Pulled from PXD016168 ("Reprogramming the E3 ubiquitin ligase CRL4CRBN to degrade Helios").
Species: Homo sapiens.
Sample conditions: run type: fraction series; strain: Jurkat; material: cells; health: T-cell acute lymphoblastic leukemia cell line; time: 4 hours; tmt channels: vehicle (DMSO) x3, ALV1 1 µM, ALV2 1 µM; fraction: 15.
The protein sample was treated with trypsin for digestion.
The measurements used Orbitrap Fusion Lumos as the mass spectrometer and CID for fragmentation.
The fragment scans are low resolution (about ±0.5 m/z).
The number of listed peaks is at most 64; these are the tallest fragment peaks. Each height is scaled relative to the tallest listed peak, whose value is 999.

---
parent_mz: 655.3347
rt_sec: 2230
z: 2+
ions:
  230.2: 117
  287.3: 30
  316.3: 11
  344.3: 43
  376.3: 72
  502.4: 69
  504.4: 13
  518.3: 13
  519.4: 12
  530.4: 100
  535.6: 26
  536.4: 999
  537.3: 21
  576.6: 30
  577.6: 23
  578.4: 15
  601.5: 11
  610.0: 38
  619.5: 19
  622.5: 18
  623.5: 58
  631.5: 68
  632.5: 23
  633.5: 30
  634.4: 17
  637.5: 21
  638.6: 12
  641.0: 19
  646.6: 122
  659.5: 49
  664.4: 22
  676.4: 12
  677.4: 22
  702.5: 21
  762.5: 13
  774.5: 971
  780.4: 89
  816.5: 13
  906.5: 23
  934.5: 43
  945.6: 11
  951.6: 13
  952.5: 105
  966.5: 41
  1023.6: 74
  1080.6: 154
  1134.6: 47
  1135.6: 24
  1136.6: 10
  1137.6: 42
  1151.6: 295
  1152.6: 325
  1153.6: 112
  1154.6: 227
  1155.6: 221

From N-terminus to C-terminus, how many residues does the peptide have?
7 residues in total.

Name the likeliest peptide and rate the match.
[+229.1629]-GGWEDC[+57.0215]K[+229.1629]
Probability correct: 0.99

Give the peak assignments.
287.3  b1
316.3  a2
344.3  b2
376.3  y1
502.4  a3
530.4  b3
536.4  y2
537.3  y2 13C
631.5  a4
633.5  y3-H2O
646.6  parent-H2O++
659.5  b4
774.5  b5
780.4  y4
906.5  a6
934.5  b6
966.5  y5
1023.6  y6

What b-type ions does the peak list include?
b1, b2, b3, b4, b5 and b6.

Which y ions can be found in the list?
y1, y2, y4, y5 and y6.